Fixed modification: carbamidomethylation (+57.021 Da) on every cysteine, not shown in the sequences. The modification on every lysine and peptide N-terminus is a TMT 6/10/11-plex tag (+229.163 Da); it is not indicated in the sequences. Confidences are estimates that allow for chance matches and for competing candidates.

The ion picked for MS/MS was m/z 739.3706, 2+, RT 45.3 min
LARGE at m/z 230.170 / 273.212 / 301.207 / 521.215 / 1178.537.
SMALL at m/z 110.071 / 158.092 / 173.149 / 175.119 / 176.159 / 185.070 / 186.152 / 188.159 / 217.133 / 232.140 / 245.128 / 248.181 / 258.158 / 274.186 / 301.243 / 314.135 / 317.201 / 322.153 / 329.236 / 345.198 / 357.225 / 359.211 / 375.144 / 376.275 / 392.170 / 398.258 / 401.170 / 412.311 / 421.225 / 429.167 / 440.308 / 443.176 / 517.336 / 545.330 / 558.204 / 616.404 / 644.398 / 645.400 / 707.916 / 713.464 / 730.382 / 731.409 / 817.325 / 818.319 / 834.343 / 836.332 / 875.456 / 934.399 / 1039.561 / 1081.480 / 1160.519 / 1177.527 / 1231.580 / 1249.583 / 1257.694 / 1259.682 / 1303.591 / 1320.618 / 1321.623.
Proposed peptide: APFVPTDECGR
Conf.: very high, 99%
Mods: only the fixed ones | Formula: C61[13C]4H101N16[15N]O20S | Calculated mass: 1476.7234 Da | Error: +2.2 ppm | Share of listed intensity explained: 51% | Neutral mass: 1476.727 Da
Fragment annotation:
- whole tag, 230.170
- a1, 273.212
- b1, 301.207
- y4, 521.215
- y1, 175.119
- y7, 834.343
- b4, 644.398
- b3, 545.330
- y3, 392.170
- a4, 616.404
- y10, 1177.527
- y1-17, 158.092
- internal PTD, 314.135
- a3, 517.336
- y3-17, 375.144
- internal PTDE, 443.176
- y7-17, 817.325
- y2, 232.140
- y10-17, 1160.519
- b2, 398.258

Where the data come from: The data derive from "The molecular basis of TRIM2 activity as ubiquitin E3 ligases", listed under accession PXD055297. Species in the dataset: Homo sapiens and Mus musculus. Conditions of this sample: method: TMT isobaric labelling, high pH reversed-phase fractionation, nanoLC-MS/MS DDA; fraction: fraction 10. Proteolysis: trypsin. Fragmentation type: HCD.